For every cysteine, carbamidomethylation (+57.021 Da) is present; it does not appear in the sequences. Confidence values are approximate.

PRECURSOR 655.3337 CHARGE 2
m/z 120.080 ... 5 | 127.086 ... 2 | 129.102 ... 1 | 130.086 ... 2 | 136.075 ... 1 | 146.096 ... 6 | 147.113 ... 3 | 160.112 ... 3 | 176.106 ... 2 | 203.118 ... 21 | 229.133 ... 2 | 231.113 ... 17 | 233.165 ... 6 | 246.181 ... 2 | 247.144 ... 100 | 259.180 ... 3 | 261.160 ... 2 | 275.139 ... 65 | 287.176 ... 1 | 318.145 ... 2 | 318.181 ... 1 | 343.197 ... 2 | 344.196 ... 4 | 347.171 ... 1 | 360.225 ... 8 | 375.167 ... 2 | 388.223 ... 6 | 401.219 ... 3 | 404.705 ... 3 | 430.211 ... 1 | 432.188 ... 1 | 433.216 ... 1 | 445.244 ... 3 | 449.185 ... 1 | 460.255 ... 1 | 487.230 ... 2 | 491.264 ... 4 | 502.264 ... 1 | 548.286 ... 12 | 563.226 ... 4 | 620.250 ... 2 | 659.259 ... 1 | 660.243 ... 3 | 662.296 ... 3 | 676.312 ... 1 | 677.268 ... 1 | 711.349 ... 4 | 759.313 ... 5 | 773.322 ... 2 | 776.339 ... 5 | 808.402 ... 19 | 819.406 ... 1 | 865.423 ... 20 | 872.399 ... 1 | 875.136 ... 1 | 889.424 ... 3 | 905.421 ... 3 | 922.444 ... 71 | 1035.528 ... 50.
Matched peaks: 147.113 (y1 +K), 246.181 (y2 +V), 360.225 (y3 +N), 491.264 (y4 +M), 548.286 (y5 +G), 711.349 (y6 +Y), 808.402 (y7 +P), 404.705 (y7++), 865.423 (y8 +G), 433.216 (y8++), 922.444 (y9 +G), 1035.528 (y10 +L), 275.139 (b2 +[Delta:H(2)C(2)]-TF), 388.223 (b3 +L), 445.244 (b4 +G), 502.264 (b5 +G), 819.406 (b8 +PYG), 129.102 (y1-H2O), 130.086 (y1-NH3), 343.197 (y3-NH3), 905.421 (y9-NH3), 247.144 (a2), 233.165 (internal-FL-CO), 261.160 (internal-FL), 318.145 (internal-GPY), 318.181 (internal-FLG), 375.167 (internal-GGPY), 449.185 (internal-PYGM), 563.226 (internal-PYGMN), 662.296 (internal-PYGMNV), 120.080 (F immonium), 136.075 (Y immonium)
Possible peptides:
  [Delta:H(2)C(2)]-TFLGGPYGMNVK, likely, 75%

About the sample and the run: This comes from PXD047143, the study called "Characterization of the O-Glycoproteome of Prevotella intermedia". In terms of species, the sample is from Prevotella intermedia ATCC 25611 = DSM 20706. Sample details: strain: ATCC 25611. Protease for the digest: trypsin. The instrument used was Orbitrap Fusion Lumos.